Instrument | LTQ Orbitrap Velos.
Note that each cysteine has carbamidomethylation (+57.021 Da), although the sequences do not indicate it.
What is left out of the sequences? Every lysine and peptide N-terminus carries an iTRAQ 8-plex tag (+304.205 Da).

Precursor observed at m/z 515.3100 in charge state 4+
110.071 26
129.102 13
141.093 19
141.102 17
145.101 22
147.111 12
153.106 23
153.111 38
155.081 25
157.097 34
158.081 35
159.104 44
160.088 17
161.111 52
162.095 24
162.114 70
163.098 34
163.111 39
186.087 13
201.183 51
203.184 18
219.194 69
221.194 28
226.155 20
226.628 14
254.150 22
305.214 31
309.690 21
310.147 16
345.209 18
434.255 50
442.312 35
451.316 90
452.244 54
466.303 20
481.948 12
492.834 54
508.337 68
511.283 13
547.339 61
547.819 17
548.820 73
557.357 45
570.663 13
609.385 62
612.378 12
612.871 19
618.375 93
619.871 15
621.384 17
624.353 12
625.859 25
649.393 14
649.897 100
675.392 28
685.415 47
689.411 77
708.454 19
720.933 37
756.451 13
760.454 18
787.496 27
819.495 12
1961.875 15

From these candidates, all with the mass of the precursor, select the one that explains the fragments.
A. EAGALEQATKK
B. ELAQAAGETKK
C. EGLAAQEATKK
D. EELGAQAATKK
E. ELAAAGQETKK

Best fit: E

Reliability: very strong
Fragment assignments: 649.897 (y(6) 2+) | 618.375 (b(3)) | 451.316 (y(1)) | 689.411 (b(4)) | 547.339 (b(2)) | 492.834 (y(3) 2+) | 434.255 (b(1)) | 685.415 (y(7) 2+) | 557.357 (y(4) 2+) | 720.933 (y(8) 2+) | 442.312 (y(2) 2+) | 305.214 (intact tag) | 612.871 (y(5)-NH3 2+) | 760.454 (b(5)) | 621.384 (y(5) 2+) | 756.451 (y(9) 2+) | 612.378 (y(5)-H2O 2+)